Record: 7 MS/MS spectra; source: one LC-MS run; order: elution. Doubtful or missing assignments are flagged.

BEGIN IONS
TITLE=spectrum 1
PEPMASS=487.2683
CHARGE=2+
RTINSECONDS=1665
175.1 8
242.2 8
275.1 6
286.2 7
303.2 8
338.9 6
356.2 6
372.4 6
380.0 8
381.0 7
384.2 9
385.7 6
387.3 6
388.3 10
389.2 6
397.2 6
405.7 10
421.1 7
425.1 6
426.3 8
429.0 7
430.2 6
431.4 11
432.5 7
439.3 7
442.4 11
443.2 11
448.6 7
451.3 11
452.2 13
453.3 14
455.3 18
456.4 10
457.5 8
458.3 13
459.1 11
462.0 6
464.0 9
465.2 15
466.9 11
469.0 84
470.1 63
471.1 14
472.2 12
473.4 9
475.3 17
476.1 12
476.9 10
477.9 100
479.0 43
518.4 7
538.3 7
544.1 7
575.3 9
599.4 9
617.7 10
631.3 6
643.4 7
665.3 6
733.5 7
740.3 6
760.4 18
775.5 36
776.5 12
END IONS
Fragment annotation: no ion series assigned
Suggested sequence: no peptide assigned

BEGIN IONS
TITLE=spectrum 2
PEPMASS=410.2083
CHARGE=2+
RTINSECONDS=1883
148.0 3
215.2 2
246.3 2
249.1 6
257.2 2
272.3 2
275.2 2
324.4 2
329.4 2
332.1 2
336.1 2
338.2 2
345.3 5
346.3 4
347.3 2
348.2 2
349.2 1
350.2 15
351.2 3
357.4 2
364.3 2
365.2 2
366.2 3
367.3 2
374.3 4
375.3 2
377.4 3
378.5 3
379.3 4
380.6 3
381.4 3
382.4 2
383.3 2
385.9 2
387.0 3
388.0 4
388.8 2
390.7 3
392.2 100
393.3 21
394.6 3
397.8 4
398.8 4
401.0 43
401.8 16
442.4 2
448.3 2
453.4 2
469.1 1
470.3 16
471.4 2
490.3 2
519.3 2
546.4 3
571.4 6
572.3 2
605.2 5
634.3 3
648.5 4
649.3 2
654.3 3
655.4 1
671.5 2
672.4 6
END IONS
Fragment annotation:
prec-H2O 2+	401.0
b4	470.3
y3	350.2
b6	672.4
b5	571.4
y2	249.1
y3 iso1	351.2
y1	148.0
b6-H2O	654.3
y3-H2O	332.1
b4 iso1	471.4
b5 iso1	572.3
Suggested sequence: LNEITTE
P(correct): 0.25
Could also be: none in contention

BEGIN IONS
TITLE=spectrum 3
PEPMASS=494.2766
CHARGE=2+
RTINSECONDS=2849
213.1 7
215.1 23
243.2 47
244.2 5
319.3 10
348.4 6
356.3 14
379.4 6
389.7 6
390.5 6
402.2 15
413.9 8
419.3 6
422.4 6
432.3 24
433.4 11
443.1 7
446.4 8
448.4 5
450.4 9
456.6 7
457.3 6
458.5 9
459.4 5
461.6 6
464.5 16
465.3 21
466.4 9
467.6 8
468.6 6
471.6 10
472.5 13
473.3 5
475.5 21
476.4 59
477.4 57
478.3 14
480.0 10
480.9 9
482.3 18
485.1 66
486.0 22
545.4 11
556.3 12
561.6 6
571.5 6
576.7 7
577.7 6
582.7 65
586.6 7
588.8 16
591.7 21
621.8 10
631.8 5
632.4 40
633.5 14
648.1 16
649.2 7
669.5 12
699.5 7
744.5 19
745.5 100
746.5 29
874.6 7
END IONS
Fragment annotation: no ion series assigned
Suggested sequence: no reliable match

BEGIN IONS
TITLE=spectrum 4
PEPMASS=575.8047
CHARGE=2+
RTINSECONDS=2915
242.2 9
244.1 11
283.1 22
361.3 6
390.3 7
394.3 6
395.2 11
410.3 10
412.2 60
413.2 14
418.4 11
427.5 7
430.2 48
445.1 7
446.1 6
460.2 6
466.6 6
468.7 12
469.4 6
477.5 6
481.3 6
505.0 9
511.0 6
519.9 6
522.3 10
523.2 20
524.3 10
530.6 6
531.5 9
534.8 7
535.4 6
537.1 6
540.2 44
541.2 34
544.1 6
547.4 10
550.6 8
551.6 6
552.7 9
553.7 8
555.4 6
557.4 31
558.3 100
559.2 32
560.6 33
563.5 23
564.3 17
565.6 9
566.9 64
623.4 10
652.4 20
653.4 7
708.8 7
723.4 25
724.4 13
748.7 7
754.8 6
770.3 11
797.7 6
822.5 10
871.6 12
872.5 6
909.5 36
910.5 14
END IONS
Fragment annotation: no ion series assigned
Suggested sequence: unassigned

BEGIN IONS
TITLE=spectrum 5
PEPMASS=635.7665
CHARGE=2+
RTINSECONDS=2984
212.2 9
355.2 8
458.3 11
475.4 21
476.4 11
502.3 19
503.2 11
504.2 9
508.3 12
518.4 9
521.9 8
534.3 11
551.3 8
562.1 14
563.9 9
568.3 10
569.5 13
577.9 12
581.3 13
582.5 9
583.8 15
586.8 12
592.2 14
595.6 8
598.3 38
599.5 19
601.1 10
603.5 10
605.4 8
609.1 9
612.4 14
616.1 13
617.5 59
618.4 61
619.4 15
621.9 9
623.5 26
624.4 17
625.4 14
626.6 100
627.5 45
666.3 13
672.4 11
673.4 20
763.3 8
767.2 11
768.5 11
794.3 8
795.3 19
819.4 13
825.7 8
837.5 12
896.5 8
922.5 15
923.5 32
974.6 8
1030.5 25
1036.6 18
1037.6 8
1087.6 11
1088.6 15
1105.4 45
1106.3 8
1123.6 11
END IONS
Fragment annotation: no ion series assigned
Suggested sequence: not identified

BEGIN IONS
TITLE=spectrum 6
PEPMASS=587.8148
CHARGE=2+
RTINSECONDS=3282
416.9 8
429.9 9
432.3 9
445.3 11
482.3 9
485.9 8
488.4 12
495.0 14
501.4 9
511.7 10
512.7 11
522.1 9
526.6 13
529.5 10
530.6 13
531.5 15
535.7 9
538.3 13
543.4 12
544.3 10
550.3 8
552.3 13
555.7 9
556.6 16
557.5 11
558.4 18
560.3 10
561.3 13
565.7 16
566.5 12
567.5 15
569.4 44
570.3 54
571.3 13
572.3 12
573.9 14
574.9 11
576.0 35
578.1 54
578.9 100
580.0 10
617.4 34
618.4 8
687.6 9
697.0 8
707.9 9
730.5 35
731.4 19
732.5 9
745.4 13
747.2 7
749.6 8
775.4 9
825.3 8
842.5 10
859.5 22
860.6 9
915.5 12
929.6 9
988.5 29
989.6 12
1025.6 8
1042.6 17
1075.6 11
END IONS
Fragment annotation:
prec-H2O 2+	578.9
y6	730.5
y5	617.4
y7	859.5
y6 iso1	731.4
b5	558.4
b8	915.5
b4	445.3
y7 iso1	860.6
y5 iso1	618.4
Suggested sequence: SIDELDEILK
P(correct): 0.40
Could also be: none in contention

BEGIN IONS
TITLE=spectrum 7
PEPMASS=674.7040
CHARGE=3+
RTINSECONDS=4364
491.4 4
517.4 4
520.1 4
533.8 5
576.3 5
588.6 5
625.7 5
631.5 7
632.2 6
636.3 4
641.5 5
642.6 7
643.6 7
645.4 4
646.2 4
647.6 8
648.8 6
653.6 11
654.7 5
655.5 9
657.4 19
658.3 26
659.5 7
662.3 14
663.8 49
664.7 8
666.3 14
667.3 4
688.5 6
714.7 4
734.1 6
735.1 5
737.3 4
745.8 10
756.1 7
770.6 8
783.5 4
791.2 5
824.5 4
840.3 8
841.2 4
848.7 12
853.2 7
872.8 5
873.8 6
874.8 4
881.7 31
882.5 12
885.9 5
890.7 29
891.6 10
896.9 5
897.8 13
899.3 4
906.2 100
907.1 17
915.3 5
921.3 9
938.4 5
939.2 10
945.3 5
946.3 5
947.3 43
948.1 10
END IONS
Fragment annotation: no ion series assigned
Suggested sequence: unassigned

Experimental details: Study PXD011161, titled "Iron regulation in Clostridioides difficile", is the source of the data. The biological source of the sample is Clostridioides difficile 050-P50-2011. Cells lysed by sonication in urea/thiourea/CHAPS buffer, acetone precipitation, SDS-PAGE with lanes cut into 10 slices, in-gel trypsin digestion; nanoLC (self-packed C18, 80 min acetic acid/acetonitrile gradient) on an Orbitrap Elite. Conditions of this sample: material: cells (cytoplasmic proteome); genotype: wild type; treatment: low iron; dose: 0.2 µM iron; time: exponential growth phase; medium: Clostridium difficile minimal medium (CDMM). Protease for the digest: trypsin. Spectra were acquired by CID fragmentation; the instrument was LTQ Orbitrap Elite. Expect fragment mass errors of up to 0.5 m/z.